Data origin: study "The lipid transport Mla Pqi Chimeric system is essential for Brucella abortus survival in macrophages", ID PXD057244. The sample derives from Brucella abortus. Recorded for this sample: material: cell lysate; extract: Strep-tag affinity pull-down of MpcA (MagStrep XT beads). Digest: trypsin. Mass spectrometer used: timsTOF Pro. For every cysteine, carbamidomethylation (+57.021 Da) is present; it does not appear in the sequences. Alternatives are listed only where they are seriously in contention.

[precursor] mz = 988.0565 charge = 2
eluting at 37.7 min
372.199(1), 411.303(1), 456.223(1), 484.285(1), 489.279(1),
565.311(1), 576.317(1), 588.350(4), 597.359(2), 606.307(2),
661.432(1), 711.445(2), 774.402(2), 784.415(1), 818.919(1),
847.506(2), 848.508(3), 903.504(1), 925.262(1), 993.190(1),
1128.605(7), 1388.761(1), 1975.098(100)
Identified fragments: {"y3-18": 372.199, "b4": 411.303, "y4": 489.279, "y5": 588.350, "b6": 597.359, "y14-17^2+": 774.402, "b8": 847.506, "y8": 903.504, "y10": 1128.605, "precursor": 1975.098}
Candidates: {"ILLAGELHPQTVDVVNTR": "90%"}
Modifications: none
Formula: C87H147N25O27
Calculated monoisotopic mass: 1974.0898 Da
Error: +4.4 ppm
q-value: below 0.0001
Protein's organism: Brucella abortus
Measured neutral mass: 1974.098 Da